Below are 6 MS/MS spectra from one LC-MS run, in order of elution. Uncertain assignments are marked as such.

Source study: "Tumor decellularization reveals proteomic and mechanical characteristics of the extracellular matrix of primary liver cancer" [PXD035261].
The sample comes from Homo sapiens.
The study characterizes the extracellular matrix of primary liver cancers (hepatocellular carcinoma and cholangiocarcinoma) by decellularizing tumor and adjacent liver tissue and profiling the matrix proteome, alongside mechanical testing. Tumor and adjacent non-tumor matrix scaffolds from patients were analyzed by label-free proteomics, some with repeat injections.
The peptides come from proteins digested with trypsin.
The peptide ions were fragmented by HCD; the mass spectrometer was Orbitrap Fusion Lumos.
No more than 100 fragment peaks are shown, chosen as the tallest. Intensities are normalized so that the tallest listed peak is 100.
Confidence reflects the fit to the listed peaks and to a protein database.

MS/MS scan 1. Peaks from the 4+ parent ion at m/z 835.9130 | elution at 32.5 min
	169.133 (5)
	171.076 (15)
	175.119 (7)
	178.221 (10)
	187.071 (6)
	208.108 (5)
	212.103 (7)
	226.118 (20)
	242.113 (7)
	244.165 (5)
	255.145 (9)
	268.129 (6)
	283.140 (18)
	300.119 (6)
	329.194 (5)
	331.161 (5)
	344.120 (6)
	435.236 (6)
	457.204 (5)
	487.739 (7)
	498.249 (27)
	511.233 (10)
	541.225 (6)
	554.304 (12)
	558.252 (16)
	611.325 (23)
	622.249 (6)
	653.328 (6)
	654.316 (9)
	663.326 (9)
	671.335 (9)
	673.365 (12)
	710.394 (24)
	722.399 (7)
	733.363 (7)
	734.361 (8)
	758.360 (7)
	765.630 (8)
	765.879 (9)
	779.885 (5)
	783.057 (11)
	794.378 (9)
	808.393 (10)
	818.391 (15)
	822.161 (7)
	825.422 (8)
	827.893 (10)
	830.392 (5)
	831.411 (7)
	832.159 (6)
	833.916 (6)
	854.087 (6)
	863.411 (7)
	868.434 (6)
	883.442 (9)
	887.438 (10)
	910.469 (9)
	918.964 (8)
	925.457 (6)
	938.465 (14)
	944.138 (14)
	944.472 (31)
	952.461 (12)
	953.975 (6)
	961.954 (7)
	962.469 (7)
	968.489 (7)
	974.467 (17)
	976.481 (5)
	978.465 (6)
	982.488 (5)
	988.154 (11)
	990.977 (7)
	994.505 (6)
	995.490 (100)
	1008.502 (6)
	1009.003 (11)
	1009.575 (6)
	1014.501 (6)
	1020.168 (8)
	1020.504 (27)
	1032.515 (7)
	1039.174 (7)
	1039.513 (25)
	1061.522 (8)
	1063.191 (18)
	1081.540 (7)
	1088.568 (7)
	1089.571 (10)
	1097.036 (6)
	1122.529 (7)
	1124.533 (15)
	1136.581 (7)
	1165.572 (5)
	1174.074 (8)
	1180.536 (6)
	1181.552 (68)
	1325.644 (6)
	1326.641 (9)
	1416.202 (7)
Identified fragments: 1181.552 y12, 944.472 y30+++ iso1, 1020.504 y32+++ iso1, 1039.513 y33+++ iso1, 710.394 y7, 611.325 y6, 226.118 b3, 283.140 b4, 1124.533 y11, 171.076 P(ox)G internal, 944.138 y30+++, 554.304 y5, 808.393 y8-NH3, 887.438 y28+++, 511.233 b6, 663.326 b8-H2O, 255.145 y2-NH3, 1020.168 y32+++, 825.422 y8, 175.119 y1, 1039.174 y33+++, 831.411 prec-H2O++++, 187.071 GE internal, 300.119 GEP(ox) internal, 1165.572 b13, 329.194 y3, 208.108 b3-H2O
Suggested sequence: GPAGPMGLTGRP(ox)GP(ox)VGP(ox)P(ox)GSGGLKGEP(ox)GDVGPQGPR, 0.25

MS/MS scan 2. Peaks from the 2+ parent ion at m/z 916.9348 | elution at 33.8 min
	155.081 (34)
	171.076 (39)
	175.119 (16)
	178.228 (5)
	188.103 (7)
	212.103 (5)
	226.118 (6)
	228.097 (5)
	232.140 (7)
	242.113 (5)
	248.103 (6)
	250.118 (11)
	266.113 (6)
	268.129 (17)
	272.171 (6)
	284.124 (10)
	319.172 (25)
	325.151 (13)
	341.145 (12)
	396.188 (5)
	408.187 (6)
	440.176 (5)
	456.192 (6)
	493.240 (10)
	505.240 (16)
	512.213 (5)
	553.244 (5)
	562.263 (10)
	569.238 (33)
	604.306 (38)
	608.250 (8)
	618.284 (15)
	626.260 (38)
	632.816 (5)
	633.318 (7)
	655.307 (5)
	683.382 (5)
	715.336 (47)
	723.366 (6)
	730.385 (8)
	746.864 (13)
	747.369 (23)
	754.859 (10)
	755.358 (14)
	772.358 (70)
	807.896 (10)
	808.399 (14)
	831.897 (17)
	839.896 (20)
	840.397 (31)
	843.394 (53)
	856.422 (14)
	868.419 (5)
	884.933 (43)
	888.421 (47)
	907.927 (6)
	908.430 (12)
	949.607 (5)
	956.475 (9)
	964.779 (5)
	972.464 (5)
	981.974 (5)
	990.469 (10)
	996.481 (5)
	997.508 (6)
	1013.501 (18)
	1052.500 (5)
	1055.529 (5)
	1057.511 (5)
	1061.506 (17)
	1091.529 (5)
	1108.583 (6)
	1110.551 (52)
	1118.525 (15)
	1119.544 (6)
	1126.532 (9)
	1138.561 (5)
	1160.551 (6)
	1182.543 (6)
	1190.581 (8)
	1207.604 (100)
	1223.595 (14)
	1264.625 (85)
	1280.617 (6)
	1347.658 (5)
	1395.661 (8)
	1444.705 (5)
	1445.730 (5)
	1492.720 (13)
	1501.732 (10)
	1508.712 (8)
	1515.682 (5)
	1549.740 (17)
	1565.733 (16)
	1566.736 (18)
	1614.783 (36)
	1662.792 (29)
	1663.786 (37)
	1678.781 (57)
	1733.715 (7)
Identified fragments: 1207.604 y13, 1264.625 y14, 772.358 y8, 843.394 y9, 1110.551 y12, 888.421 y19++, 715.336 y7, 171.076 b2, 626.260 b7, 604.306 y13++, 1663.786 y18 iso1, 155.081 GP internal, 569.238 b6, 1662.792 y18, 319.172 y3, 747.369 y16++ iso1, 1013.501 y11, 1061.506 b12, 831.897 y18++, 268.129 P(ox)GP internal, 1549.740 y17, 505.240 y5, 175.119 y1, 618.284 y6, 1118.525 b13, 325.151 GPP(ox)G internal, 746.864 y16++, 1492.720 y16, 341.145 b4, 908.430 prec-H2O++ iso1, 990.469 b11, 284.124 b3, 956.475 y10, 1190.581 y13-NH3, 608.250 b7-H2O, 1395.661 y15, 232.140 y2, 633.318 y14++ iso1, 266.113 b3-H2O, 226.118 AGP internal, 907.927 prec-H2O++, 456.192 P(ox)GPMG internal, 553.244 P(ox)GPMGP internal, 632.816 y14++, 972.464 b11-H2O, 512.213 P(ox)P(ox)GPM internal, 996.481 y11-NH3
Suggested sequence: GP(ox)P(ox)GPMGPPGLAGPP(ox)GESGR, 0.60; or GPP(ox)GP(ox)MGPPGLAGPP(ox)GESGR, 0.10

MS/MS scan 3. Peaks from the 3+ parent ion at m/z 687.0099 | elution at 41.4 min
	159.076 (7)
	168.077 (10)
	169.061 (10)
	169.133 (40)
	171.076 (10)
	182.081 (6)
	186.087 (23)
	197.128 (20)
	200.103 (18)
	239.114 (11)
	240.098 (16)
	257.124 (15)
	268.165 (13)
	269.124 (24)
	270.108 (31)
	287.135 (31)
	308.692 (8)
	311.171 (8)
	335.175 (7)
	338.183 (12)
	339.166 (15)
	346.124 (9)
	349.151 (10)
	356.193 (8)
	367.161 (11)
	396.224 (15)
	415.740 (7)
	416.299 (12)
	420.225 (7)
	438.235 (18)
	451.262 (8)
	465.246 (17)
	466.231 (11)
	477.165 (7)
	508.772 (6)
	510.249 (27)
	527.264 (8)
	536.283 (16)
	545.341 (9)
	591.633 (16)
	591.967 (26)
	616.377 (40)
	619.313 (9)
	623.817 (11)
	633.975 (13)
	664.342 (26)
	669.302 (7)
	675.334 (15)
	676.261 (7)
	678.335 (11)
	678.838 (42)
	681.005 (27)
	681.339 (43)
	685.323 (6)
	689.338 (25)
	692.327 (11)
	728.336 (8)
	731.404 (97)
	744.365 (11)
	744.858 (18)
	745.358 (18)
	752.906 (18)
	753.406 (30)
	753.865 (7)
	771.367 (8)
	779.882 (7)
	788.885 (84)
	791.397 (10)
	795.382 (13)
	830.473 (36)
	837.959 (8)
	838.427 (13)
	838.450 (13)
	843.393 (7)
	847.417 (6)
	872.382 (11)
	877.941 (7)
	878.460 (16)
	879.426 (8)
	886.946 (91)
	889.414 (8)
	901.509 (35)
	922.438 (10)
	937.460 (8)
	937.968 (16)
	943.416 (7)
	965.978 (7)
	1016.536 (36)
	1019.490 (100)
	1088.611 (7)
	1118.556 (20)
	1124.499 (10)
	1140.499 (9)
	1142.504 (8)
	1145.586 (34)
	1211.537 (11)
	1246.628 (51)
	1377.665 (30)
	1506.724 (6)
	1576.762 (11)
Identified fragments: 731.404 y6, 886.946 y16++, 788.885 y14++, 1246.628 y11, 681.339 prec-NH3+++, 616.377 y5, 169.133 PV-CO internal, 1016.536 y9, 830.473 y7, 901.509 y8, 1145.586 y10, 287.135 b3, 270.108 b3-NH3, 1377.665 y12, 681.005 prec-H2O+++, 664.342 b7-H2O, 591.967 y16+++ iso1, 689.338 y12++, 269.124 b3-H2O, 186.087 b2, 197.128 PV internal, 745.358 y13-NH3++ iso1, 744.858 y13-NH3++, 200.103 AQ internal, 465.246 b5-H2O, 536.283 b6-H2O, 591.633 y16+++, 396.224 PVAQ internal, 838.427 y15++, 795.382 b8-H2O, 268.165 PVA internal, 416.299 y3, 1211.537 b12-H2O, 466.231 b5-NH3, 1576.762 y14, 623.817 y11++, 367.161 b4-NH3, 744.365 y13-H2O++, 169.061 b2-NH3, 168.077 b2-H2O, 1140.499 b11-H2O, 545.341 y4, 346.124 TED internal, 527.264 PVAQM internal, 451.262 y8++, 308.692 y5++, 415.740 y7++, 877.941 y16-H2O++, 477.165 MTED internal, 159.076 GT internal, 779.882 y14-H2O++, 965.978 y18++, 508.772 y9++
Suggested sequence: QGTPVAQMTEDAVDAERLK, 0.99
Calculated mass: 2058.0052 Da
Backbone bonds with an ion: 15 of 18
Taxon: Homo sapiens
Order not fixed by the main ion series: A6-Q7, R17-K19

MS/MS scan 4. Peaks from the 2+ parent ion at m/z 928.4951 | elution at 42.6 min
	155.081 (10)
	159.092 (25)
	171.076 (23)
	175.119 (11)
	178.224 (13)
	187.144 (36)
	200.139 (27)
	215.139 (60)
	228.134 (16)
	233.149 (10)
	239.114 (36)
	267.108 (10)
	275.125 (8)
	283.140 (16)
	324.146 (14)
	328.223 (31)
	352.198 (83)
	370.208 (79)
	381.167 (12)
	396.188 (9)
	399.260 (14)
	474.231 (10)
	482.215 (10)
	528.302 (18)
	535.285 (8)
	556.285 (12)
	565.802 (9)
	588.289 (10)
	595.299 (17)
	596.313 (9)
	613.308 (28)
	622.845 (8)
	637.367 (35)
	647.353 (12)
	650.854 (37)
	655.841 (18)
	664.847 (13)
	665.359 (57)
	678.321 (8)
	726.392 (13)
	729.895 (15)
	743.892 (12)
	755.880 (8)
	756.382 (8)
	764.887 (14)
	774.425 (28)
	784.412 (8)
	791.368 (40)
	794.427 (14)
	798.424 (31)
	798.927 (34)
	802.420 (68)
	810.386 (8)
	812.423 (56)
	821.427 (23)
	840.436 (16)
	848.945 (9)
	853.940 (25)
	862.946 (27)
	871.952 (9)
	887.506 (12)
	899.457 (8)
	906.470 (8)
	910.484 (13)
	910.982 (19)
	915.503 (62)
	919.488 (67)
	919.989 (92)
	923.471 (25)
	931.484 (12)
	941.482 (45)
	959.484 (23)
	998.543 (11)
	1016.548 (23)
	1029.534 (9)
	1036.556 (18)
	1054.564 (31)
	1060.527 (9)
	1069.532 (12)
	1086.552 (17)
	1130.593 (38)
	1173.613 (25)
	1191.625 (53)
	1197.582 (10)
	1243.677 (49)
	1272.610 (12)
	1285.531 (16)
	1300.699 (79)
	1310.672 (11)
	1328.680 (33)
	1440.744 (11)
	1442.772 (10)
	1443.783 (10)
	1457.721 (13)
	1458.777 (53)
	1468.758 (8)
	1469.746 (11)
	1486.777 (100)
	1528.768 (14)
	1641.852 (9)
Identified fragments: 1486.777 b13, 919.989 prec-H2O++ iso1, 352.198 y3-H2O, 1300.699 b12, 370.208 y3, 802.420 b7, 919.488 prec-H2O++, 915.503 b8, 215.139 b2, 665.359 b6, 812.423 b14++, 1191.625 y10, 1458.777 a13, 1243.677 b11, 941.482 y8, 1130.593 b10, 650.854 b12++, 239.114 HT internal, 187.144 a2, 637.367 a6, 1328.680 y11, 1054.564 y9, 328.223 b3, 774.425 a7, 613.308 y5, 862.946 b15++, 200.139 NL-CO internal, 923.471 y8-H2O, 853.940 b15-H2O++, 159.092 immonium W, 1173.613 y10-H2O, 821.427 y14++, 1016.548 b9, 528.302 b5, 655.841 y11-H2O++, 1036.556 y9-H2O, 595.299 y5-H2O, 840.436 y7, 228.134 NL internal, 764.887 y13++, 324.146 WH internal, 1528.768 y13, 399.260 b4, 664.847 y11++, 1457.721 y12, 726.392 y6, 743.892 b13++, 381.167 GWH internal, 556.285 y4, 887.506 a8, 647.353 b6-H2O, 1310.672 y11-H2O, 1469.746 b13-NH3, 998.543 b9-H2O, 267.108 EH internal, 233.149 y2, 482.215 GWHT internal, 565.802 b10++, 596.313 y10++, 1641.852 y14, 1468.758 b13-H2O, 756.382 y13-H2O++ iso1, 755.880 y13-H2O++, 275.125 HH internal, 784.412 b7-H2O
Suggested sequence: TLLAEHHITNLGWHTL, 0.99
Calculated mass: 1854.9741 Da
Backbone bonds with an ion: 14 of 15
Taxon: Homo sapiens
Order not fixed by the main ion series: T1-L2

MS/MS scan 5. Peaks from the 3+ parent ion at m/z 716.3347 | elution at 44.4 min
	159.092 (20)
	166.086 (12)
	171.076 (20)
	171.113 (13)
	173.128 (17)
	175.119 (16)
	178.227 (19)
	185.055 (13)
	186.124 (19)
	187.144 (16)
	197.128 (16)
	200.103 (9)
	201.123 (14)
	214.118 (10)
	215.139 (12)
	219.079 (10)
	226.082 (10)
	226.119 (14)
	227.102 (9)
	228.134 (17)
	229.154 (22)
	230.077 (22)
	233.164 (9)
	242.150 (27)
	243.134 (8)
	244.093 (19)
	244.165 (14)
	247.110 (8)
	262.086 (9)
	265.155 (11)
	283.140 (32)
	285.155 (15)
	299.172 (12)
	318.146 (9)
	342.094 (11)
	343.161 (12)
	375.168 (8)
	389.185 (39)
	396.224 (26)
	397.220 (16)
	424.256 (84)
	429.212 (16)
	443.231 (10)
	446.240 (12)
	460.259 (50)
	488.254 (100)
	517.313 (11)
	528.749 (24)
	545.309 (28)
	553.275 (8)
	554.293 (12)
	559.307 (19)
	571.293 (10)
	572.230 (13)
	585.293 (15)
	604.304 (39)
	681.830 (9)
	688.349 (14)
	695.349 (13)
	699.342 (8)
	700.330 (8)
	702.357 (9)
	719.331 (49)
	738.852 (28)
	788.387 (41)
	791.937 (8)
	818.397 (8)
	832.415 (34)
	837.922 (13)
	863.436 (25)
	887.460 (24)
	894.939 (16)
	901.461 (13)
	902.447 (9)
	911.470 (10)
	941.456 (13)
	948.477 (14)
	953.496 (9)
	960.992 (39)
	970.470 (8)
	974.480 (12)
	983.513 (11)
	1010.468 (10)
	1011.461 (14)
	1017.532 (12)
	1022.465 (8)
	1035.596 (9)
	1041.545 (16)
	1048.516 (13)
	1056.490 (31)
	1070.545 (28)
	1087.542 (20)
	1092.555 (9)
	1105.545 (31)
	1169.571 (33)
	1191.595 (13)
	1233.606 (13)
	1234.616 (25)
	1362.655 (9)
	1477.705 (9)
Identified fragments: 788.387 y13++, 738.852 y12++, 1070.545 y9, 242.150 y2-H2O, 230.077 b2, 397.220 y3, 894.939 y15++, 1233.606 y10, 837.922 y14++, 572.230 b5, 983.513 y8, 342.094 b3-NH3, 1362.655 y11, 681.830 y11++, 243.134 y2-NH3
Suggested sequence: DNENVVNEYSSELEKHQL, 0.90
Calculated mass: 2145.9815 Da
Backbone bonds with an ion: 10 of 17
Taxon: Homo sapiens
Order not fixed by the main ion series: D1-N2, S11-K15, H16-L18

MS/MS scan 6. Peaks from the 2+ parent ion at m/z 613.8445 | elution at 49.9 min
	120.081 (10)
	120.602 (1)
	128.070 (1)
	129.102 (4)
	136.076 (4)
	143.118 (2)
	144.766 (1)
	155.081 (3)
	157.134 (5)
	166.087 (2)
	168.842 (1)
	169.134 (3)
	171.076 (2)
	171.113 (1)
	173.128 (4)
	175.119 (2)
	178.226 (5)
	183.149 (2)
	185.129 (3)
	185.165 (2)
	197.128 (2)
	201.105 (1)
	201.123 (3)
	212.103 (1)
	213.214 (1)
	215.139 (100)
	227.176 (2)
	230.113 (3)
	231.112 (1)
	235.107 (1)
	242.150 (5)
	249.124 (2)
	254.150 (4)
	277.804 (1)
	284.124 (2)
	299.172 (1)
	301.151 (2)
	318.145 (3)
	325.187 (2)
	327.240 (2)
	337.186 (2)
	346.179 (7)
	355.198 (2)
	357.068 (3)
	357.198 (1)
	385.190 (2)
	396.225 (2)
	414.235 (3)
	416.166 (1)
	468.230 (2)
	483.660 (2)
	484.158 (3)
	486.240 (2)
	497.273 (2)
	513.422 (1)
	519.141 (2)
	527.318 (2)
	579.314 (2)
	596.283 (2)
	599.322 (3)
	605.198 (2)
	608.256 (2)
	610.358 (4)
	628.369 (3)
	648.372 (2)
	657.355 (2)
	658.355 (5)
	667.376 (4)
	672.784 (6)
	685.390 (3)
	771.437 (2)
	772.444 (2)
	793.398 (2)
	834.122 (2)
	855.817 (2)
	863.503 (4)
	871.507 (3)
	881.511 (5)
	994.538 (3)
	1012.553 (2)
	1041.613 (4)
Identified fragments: 215.139 y2, 346.179 y3, 157.134 a2, 242.150 QL internal, 881.511 b9, 667.376 b7-H2O, 863.503 b9-H2O, 254.150 GPV internal, 610.358 b6-H2O, 685.390 b7, 185.129 b2, 599.322 y6, 230.113 TQ internal, 994.538 b10-H2O, 155.081 GP internal, 414.235 b4, 628.369 b6, 1012.553 b10, 197.128 y2-H2O, 396.225 b4-H2O, 301.151 ATQ internal, 355.198 TGPV internal, 527.318 b5, 385.190 GPVM internal, 212.103 TQ-H2O internal
Suggested sequence: LATQLTGPVMPV, 0.99
Calculated mass: 1225.6740 Da
Backbone bonds with an ion: 7 of 11
Taxon: Homo sapiens
Order not fixed by the main ion series: L1-A2, T3-Q4, P8-V9, P11-V12